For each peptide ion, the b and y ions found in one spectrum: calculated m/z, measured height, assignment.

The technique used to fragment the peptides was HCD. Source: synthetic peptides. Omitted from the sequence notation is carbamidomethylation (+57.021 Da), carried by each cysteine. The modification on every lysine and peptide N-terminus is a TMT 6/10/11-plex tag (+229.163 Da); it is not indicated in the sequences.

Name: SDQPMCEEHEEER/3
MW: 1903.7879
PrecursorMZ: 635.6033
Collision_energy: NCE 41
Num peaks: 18
175.119 23 y1
304.162 16 y2
317.202 3 b1
350.156 8 y5^2
432.229 47 b2
433.204 8 y3
560.288 100 b3
562.247 16 y4
657.341 8 b4
699.306 20 y5
788.381 12 b5
828.348 12 y6
948.412 2 b6
957.391 9 y7
1077.454 3 b7
1117.422 20 y8
1206.497 3 b8
1248.462 5 y9

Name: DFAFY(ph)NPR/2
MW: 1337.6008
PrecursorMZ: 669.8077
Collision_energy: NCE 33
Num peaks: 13
175.119 30 y1
272.172 57 y2
345.197 100 b1
386.215 8 y3
492.266 34 b2
563.303 38 b3
629.244 9 y4
710.371 42 b4
776.313 21 y5
847.350 33 y6
953.401 24 b5
994.418 73 y7
1067.444 56 b6

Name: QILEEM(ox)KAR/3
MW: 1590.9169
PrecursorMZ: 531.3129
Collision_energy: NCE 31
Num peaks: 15
175.119 52 y1
246.156 10 y2
302.211 12 y3^2
358.229 40 b1
375.728 45 y4^2
440.250 82 y5^2
471.313 59 b2
504.771 5 y6^2
561.313 15 y7^2
584.397 42 b3
617.855 29 y8^2
673.891 26 b7^2
709.410 50 b8^2
713.440 100 b4
842.482 57 b5

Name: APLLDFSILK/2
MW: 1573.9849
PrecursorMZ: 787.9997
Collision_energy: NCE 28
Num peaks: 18
301.207 100 b1
376.276 24 y1
398.260 2 b2
489.360 19 y2
511.344 9 b3
602.444 9 y3
624.428 14 b4
637.900 29 y9^2
689.476 14 y4
739.455 44 b5
836.544 42 y5
886.524 5 b6
951.571 15 y6
973.556 5 b7
1064.655 9 y7
1086.640 8 b8
1199.724 10 b9
1274.792 62 y9

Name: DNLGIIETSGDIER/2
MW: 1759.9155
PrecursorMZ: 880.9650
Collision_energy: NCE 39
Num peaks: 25
175.119 83 y1
304.162 11 y2
345.197 58 b1
417.246 100 y3
459.240 56 b2
532.273 4 y4
572.324 26 b3
589.294 6 y5
629.346 64 b4
676.326 7 y6
742.430 57 b5
777.374 21 y7
855.514 20 b6
906.416 10 y8
984.556 16 b7
1019.500 15 y9
1085.604 4 b8
1132.584 4 y10
1172.636 2 b9
1189.606 19 y11
1229.657 2 b10
1302.690 6 y12
1344.684 11 b11
1416.733 11 y13
1586.811 4 b13

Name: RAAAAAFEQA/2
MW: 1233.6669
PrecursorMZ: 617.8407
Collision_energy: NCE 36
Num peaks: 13
218.114 19 y2
335.714 20 b5^2
371.232 55 b6^2
386.271 6 b1
444.766 60 b7^2
509.288 100 b8^2
528.346 5 b3
573.317 37 b9^2
599.383 10 b4
670.420 21 b5
741.457 61 b6
888.525 28 b7
1017.568 40 b8